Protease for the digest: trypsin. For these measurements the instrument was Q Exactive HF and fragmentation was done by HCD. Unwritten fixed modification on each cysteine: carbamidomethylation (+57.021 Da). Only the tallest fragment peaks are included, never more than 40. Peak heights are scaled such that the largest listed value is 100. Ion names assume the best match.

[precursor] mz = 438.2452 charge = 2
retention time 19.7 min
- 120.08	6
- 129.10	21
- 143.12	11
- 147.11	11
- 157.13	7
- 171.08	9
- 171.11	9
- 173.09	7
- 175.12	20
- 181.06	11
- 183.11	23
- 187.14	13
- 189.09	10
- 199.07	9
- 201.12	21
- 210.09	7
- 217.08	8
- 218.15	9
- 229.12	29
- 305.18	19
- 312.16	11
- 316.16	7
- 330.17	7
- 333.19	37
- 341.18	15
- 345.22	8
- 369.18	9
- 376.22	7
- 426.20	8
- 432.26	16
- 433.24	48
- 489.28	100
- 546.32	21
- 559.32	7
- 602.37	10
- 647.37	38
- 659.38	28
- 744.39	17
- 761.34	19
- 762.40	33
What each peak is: 147.11 = y1, 218.15 = y2, 305.18 = y3, 376.22 = y4, 433.24 = y5, 546.32 = y6, 647.37 = y7, 762.40 = y8, 229.12 = b2, 330.17 = b3, 129.10 = y1-H2O, 744.39 = y8-H2O, 312.16 = b3-H2O, 201.12 = a2
Top candidate: LDTLGASAK
P(correct): 0.99
Modifications: none
Formula: C37H66N10O14
Explained intensity: 41%
Stretches of unproven order: none